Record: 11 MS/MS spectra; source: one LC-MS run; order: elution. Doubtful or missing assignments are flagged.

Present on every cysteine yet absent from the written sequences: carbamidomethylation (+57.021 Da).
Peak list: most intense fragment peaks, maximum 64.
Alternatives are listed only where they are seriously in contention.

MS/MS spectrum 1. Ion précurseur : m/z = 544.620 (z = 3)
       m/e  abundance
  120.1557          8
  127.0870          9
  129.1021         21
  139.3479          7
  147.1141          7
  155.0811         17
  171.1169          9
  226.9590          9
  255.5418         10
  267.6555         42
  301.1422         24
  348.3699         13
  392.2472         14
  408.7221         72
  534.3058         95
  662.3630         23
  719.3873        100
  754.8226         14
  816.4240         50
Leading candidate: TEKVTEAGPGGAPVYR
Conf.: fairly confident, 90%
Intensity explained: 75%
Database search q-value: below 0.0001
Source protein: Plectin/eS10 N-terminal domain-containing protein (rps-10, O01869)
Observed mass: 1630.838 Da
Peaks accounted for: 534.3058 = y(4) | 267.6555 = y(4)²⁺ | 662.3630 = y(6) | 719.3873 = y(7) | 408.7221 = y(8)²⁺ | 816.4240 = b(8) | 127.0870 = internal-GP-CO | 155.0811 = internal-GP

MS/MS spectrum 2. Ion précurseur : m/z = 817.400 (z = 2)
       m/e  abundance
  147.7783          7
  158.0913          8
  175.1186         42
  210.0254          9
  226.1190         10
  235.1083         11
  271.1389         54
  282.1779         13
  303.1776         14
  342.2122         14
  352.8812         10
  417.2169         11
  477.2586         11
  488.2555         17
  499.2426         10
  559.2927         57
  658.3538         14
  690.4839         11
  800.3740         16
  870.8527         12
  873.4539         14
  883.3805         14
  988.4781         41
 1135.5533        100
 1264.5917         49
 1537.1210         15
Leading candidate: VGNVEFDTNVAANAGR
Conf.: confident, 99%
Intensity explained: 74%
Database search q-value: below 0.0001
Source protein: CUE domain-containing protein (tli-1, Q93565)
Observed mass: 1632.785 Da
Peaks accounted for: 175.1186 = y(1) | 303.1776 = y(3) | 417.2169 = y(4) | 488.2555 = y(5) | 559.2927 = y(6) | 658.3538 = y(7) | 873.4539 = y(9) | 988.4781 = y(10) | 1135.5533 = y(11) | 1264.5917 = y(12) | 271.1389 = b(3) | 499.2426 = b(5) | 158.0913 = y(1)-NH3

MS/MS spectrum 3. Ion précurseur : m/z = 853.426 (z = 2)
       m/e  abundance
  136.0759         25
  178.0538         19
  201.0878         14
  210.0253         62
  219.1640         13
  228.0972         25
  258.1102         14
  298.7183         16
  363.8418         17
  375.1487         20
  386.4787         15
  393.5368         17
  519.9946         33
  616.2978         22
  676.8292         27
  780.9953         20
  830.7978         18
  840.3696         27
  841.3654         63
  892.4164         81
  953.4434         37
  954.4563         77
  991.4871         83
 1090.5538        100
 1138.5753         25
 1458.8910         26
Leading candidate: SSAEQIVVCTENLQK
Conf.: fairly confident, 90%
Intensity explained: 37%
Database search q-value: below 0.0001
Source protein: Lon protease homolog, mitochondrial (lonp-1, O44952)
Observed mass: 1704.837 Da
Peaks accounted for: 892.4164 = y(7) | 991.4871 = y(8) | 1090.5538 = y(9) | 375.1487 = b(4) | 616.2978 = b(6) | 228.0972 = b(3)-H2O

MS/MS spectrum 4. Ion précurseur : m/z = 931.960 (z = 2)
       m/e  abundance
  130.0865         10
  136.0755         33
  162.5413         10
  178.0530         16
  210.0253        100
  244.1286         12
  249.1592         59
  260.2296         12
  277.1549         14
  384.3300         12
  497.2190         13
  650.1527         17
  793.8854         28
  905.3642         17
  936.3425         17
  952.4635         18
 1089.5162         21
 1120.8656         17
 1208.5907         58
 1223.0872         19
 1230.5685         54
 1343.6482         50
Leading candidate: YISGVIMFHETFYQK
Conf.: fairly confident, 90%
Intensity explained: 46%
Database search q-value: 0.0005
Source protein: Fructose-bisphosphate aldolase 1 (aldo-1, P54216)
Observed mass: 1861.905 Da
Peaks accounted for: 952.4635 = y(7) | 1230.5685 = y(9) | 1343.6482 = y(10) | 793.8854 = y(13)²⁺ | 277.1549 = b(2) | 130.0865 = y(1)-NH3 | 249.1592 = a(2) | 244.1286 = internal-SGV | 136.0755 = immonium Y

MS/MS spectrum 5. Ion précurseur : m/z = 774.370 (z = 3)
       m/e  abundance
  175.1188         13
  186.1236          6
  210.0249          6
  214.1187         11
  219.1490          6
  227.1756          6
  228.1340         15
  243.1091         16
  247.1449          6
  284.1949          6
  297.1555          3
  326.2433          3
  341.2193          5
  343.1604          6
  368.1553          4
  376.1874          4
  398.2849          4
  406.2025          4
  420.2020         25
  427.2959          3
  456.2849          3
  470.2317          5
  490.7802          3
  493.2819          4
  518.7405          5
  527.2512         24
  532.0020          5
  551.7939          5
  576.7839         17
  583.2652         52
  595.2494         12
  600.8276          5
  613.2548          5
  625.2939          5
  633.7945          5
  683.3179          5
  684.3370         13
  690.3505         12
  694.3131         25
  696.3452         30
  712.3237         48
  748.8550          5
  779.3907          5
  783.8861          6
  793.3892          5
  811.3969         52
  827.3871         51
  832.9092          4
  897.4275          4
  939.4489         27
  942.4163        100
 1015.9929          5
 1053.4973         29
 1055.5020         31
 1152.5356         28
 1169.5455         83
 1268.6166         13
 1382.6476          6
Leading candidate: TEHGSTVVQNVNIDMIYGGMR
Conf.: confident, 99%
Intensity explained: 83%
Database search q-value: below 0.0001
Source protein: Probable citrate synthase, mitochondrial (cts-1, P34575)
Observed mass: 2320.088 Da
Peaks accounted for: 175.1188 = y(1) | 420.2020 = y(4) | 583.2652 = y(5) | 696.3452 = y(6) | 827.3871 = y(7) | 942.4163 = y(8) | 1055.5020 = y(9) | 1169.5455 = y(10) | 1268.6166 = y(11) | 1382.6476 = y(12) | 368.1553 = b(3) | 613.2548 = b(6) | 712.3237 = b(7) | 811.3969 = b(8) | 406.2025 = b(8)²⁺ | 939.4489 = b(9) | 470.2317 = b(9)²⁺ | 1053.4973 = b(10) | 527.2512 = b(10)²⁺ | 576.7839 = b(11)²⁺ | 690.3505 = b(13)²⁺ | 683.3179 = y(12)-NH3²⁺ | 595.2494 = b(6)-H2O | 694.3131 = b(7)-H2O | 793.3892 = b(8)-H2O | 518.7405 = b(10)-NH3²⁺ | 625.2939 = b(12)-NH3²⁺ | 186.1236 = internal-NV-CO | 214.1187 = internal-NV | 228.1340 = internal-VQ | 243.1091 = internal-QN | 343.1604 = internal-NID

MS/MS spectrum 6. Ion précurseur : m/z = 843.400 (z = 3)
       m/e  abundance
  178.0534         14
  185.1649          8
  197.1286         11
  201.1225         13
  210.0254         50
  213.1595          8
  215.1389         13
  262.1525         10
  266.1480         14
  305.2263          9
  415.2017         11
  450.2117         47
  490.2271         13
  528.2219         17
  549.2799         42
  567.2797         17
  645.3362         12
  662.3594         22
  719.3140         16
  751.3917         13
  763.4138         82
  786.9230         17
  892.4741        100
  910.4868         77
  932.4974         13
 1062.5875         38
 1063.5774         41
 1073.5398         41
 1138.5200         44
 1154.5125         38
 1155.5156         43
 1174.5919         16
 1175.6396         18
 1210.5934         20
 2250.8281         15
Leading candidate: MGQIQDHNMVAETYFTLVGMSR
Conf.: fairly confident, 90%
Intensity explained: 62%
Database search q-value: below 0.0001
Source protein: Kinetochore-associated protein rod-1 (rod-1, Q20849)
Observed mass: 2527.178 Da
Peaks accounted for: 262.1525 = y(2) | 450.2117 = y(4) | 549.2799 = y(5) | 662.3594 = y(6) | 763.4138 = y(7) | 910.4868 = y(8) | 1073.5398 = y(9) | 1174.5919 = y(10) | 528.2219 = b(9)²⁺ | 1154.5125 = b(10) | 645.3362 = y(6)-NH3 | 892.4741 = y(8)-H2O | 719.3140 = b(13)-H2O²⁺ | 185.1649 = internal-LV-CO | 197.1286 = internal-TL-H2O | 213.1595 = internal-LV | 215.1389 = internal-TL | 1155.5156 = b(10)+i

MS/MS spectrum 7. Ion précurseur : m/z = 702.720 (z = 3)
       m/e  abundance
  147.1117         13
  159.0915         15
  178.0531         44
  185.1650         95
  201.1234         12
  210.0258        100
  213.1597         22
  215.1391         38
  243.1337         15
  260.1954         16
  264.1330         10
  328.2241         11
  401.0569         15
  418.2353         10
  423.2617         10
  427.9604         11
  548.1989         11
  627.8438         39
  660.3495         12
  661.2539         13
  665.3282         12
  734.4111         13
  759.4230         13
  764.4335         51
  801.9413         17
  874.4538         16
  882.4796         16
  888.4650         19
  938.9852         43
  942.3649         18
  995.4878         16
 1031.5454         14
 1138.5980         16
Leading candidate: VIQYLTLHTSWPLMYIK
Conf.: fairly confident, 90%
Intensity explained: 47%
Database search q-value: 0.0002
Source protein: Thioredoxin reductase 1 (trxr-1, Q17745)
Observed mass: 2105.138 Da
Peaks accounted for: 147.1117 = y(1) | 260.1954 = y(2) | 423.2617 = y(3) | 764.4335 = y(6) | 1138.5980 = y(9) | 801.9413 = y(13)²⁺ | 213.1597 = b(2) | 874.4538 = y(14)-H2O²⁺ | 938.9852 = y(15)-NH3²⁺ | 185.1650 = a(2) | 215.1391 = internal-LT | 328.2241 = internal-LTL | 159.0915 = immonium W

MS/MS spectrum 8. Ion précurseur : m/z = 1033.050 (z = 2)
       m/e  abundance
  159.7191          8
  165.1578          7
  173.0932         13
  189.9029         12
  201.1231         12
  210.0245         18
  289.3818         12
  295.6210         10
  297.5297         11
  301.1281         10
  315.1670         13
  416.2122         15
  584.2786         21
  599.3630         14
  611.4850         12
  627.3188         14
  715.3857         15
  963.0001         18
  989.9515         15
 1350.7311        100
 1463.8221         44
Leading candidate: NSLTWIGGSIVASLDTFRK
Conf.: tentative, 60%
Other possibilities: other, tentative, 40%
Observed mass: 2064.085 Da
Peaks accounted for: 1350.7311 = y(13) | 1463.8221 = y(14) | 315.1670 = b(3) | 416.2122 = b(4) | 715.3857 = b(6) | 584.2786 = b(5)-H2O | 201.1231 = internal-SL

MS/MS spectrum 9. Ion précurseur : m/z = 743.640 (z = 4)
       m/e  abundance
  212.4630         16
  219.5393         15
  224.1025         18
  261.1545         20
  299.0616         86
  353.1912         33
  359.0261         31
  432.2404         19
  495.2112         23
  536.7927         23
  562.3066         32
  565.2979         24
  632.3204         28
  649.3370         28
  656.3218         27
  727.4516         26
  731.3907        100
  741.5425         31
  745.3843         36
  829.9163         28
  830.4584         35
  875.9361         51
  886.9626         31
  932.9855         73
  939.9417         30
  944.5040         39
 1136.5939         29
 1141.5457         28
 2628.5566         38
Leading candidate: KLHFNVASMTSVLNDIEQNVVELENK
Conf.: fairly confident, 90%
Intensity explained: 30%
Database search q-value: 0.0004
Source protein: Nsp1_C domain-containing protein (npp-11, O01576)
Observed mass: 2970.531 Da
Peaks accounted for: 261.1545 = y(2) | 632.3204 = y(5) | 731.3907 = y(6) | 830.4584 = y(7) | 944.5040 = y(8) | 536.7927 = y(9)²⁺ | 565.2979 = b(10)²⁺ | 649.3370 = b(12)-H2O²⁺

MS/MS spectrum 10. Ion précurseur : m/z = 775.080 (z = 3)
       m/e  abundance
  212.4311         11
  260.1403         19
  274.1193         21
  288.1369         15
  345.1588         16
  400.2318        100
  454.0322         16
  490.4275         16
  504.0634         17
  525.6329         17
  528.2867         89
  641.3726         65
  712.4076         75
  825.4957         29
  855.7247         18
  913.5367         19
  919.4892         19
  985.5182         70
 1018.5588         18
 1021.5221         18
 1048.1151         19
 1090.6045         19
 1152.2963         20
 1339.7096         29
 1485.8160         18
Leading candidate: TWDQLFHLLAICLAIQPQR
Conf.: fairly confident, 90%
Intensity explained: 67%
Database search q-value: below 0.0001
Source protein: Eukaryotic translation initiation factor 3 subunit L (eif-3.L, Q95QW0)
Observed mass: 2322.218 Da
Peaks accounted for: 400.2318 = y(3) | 528.2867 = y(4) | 641.3726 = y(5) | 712.4076 = y(6) | 825.4957 = y(7) | 985.5182 = y(8) | 1018.5588 = y(17)²⁺ | 288.1369 = b(2) | 260.1403 = a(2) | 274.1193 = internal-IC | 345.1588 = internal-AIC

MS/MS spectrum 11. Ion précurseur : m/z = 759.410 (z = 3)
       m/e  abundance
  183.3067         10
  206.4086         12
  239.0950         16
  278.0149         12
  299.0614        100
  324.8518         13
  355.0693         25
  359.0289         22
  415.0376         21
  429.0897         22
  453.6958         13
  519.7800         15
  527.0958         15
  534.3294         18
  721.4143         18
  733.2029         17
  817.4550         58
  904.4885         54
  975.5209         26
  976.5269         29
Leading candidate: LSGADALQSVFLVASPADVFLR
Conf.: tentative, 60%
Other possibilities: other, tentative, 40%
Observed mass: 2275.208 Da
Peaks accounted for: 534.3294 = y(4) | 817.4550 = y(7) | 904.4885 = y(8) | 975.5209 = y(9) | 976.5269 = y(9)+i

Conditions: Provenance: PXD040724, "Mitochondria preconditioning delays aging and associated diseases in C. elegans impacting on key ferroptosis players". Sample species: Caenorhabditis elegans. Cleaved with trypsin. Instrument of acquisition: Q Exactive.